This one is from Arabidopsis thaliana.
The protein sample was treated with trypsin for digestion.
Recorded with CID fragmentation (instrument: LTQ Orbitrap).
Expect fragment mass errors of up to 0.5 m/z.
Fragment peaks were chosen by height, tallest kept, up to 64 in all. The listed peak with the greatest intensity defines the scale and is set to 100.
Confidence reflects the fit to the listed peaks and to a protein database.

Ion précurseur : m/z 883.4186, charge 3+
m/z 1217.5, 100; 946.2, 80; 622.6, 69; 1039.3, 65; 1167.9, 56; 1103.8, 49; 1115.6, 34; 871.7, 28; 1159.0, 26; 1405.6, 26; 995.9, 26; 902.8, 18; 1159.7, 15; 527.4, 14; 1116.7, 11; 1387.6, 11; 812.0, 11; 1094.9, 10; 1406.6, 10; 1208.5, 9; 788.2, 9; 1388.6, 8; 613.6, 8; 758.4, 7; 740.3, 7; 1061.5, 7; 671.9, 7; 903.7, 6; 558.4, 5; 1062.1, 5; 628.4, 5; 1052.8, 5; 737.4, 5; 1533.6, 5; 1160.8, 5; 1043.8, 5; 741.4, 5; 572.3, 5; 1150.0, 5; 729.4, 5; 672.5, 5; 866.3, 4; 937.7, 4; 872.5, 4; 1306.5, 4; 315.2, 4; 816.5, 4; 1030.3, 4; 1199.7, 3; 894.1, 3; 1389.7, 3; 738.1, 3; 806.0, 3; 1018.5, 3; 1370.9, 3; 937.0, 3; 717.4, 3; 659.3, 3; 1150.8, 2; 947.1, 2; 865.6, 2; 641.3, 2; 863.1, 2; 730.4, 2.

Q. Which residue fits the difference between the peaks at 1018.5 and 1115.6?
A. The observed gap, 97.1, agrees with the residue mass of proline (P), 97.1.

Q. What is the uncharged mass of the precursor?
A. From (m/z − 1.00728) × 3 we get 2647.234 Da.

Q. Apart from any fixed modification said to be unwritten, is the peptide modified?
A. No, none.

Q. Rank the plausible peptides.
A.
#1 SQVQESVSNDTMVKPDSSTTPTPGR | 0.99

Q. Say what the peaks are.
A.
527.4  y5
628.4  y6
729.4  y7
816.5  y8
1018.5  y10
1115.6  y11
622.6  y12^2
671.9  y13^2
737.4  y14^2
788.2  y15^2
902.8  y17^2
946.2  y18^2
995.9  y19^2
1039.3  y20^2
1103.8  y21^2
1167.9  y22^2
1217.5  y23^2
812.0  y23^3
315.2  b3
572.3  b5
659.3  b6
758.4  b7
1306.5  b12
1405.6  b13
1533.6  b14
1061.5  b20^2
641.3  b6-H2O
740.3  b7-H2O
1387.6  b13-H2O
1094.9  y21-H2O^2 or y21-NH3^2
730.4  y7 isotope
1116.7  y11 isotope
1388.6  b13-H2O isotope
1406.6  b13 isotope

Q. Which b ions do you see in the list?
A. b3, b5, b6, b7, b12, b13, b14 and b20.

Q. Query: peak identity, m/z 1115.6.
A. The ion y11 accounts for m/z 1115.6: the last 11 residues (PDSSTTPTPGR), charge 1+.

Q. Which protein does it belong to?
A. Phototropin-2 (PHOT2, P93025), residues 284 to 308.